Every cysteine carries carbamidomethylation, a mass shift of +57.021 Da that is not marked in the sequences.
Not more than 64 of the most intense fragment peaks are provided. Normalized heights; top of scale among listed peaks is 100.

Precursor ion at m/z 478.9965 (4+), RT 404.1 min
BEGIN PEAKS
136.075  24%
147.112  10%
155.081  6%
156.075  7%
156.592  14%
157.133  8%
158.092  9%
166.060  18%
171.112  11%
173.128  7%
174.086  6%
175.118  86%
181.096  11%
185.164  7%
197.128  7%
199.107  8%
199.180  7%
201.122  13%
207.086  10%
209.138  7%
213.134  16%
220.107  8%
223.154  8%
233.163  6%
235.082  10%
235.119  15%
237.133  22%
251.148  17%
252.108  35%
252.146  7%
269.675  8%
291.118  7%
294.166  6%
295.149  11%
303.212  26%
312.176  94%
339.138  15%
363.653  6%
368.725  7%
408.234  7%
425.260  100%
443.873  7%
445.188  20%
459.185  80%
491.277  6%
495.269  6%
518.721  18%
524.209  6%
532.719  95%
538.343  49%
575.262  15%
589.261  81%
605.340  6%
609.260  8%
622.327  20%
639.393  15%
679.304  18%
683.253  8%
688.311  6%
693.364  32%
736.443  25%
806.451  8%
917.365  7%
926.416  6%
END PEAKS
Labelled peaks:
y(3): 425.260
b(9)^2+: 532.719
y(2): 312.176
y(1): 175.118
b(10)^2+: 589.261
b(8)^2+: 459.185
y(4): 538.343
b(2): 252.108
internal PHFLPT: 693.364
y(6): 736.443
b(12)-H2O^2+: 679.304
internal IH: 251.148
y(3)^2+: 213.134
internal PH: 235.119
y(5): 639.393
b(3): 339.138
y(2)^2+: 156.592
internal PT-H2O: 181.096
y(2)-NH3: 295.149
internal PT-CO: 171.112
b(2)-NH3: 235.082
y(1)-NH3: 158.092
b(6): 683.253
internal PT: 199.107
internal IH-CO: 223.154
y(4)^2+: 269.675
y(6)^2+: 368.725
b(8): 917.365
y(3)-NH3: 408.234
y(2)-H2O: 294.166
b(9)-NH3^2+: 524.209
b(12)^2+: 688.311
internal PHFL: 495.269
First choice: HNSPCSPHFLPTLIHR
P(correct): 99%
Mods: only the fixed ones | Elemental formula: C85H129N27O22S | Precursor mass error: +2.2 ppm | Matched intensity: 73% | Backbone bonds with an ion: 11 of 15 | Protein: Cytosol aminopeptidase domain-containing protein (TRIADDRAFT_37059, B3RJ17) | Precursor neutral mass: 1911.957 Da

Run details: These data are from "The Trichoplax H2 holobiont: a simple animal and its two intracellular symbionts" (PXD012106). Species: Trichoplax sp. H2. The digestion used trypsin. The peptide ions were fragmented by HCD; the mass spectrometer was Q Exactive.